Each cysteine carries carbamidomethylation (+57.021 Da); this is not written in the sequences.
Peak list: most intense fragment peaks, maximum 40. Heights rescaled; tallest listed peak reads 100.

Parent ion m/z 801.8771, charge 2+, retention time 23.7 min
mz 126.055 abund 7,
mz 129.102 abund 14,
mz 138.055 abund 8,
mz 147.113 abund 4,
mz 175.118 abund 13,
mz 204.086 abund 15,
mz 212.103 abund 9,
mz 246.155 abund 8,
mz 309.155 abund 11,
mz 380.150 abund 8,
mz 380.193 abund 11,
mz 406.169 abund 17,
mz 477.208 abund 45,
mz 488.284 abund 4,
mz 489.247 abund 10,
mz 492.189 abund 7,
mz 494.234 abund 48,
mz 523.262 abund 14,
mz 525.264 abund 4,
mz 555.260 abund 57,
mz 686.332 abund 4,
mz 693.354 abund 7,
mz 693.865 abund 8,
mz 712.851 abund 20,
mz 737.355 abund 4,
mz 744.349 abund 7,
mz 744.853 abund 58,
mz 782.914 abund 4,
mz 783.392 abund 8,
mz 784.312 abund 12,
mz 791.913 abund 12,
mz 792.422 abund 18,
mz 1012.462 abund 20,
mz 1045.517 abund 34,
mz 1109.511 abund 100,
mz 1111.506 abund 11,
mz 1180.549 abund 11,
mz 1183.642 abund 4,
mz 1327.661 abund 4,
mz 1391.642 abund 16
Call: GGPPNAPPGGGPGGPM(+15.99)NR
Match confidence: 0.90
Alternatives: none
Explained intensity: 73%
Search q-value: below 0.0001
Neutral mass: 1601.740 Da
Residues whose order the peaks leave open: P8-G11, P12-N17
Ions assigned: y(1)+ (175.118), y(7)+ (744.349), y(11)+ (1012.462), y(12)+ (1109.511), y(12)++ (555.260), y(13)+ (1180.549), y(15)+ (1391.642), y(16)++ (744.853), b(3)+ (212.103), b(4)+ (309.155), b(6)+ (494.234), y(12)-CH4SO+ (1045.517), y(12)-CH4SO++ (523.262), y(16)-CH4SO++ (712.851), b(5)-NH3+ (406.169), b(6)-NH3+ (477.208), int(PPNA) (380.193)

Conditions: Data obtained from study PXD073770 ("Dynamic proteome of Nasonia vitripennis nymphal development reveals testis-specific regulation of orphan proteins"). Species of origin: Nasonia vitripennis. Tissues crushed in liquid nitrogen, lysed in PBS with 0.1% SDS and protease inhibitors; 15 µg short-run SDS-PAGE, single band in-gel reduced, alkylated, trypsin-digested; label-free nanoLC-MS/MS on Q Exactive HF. Protein cleavage by trypsin. Which instrument? Q Exactive HF.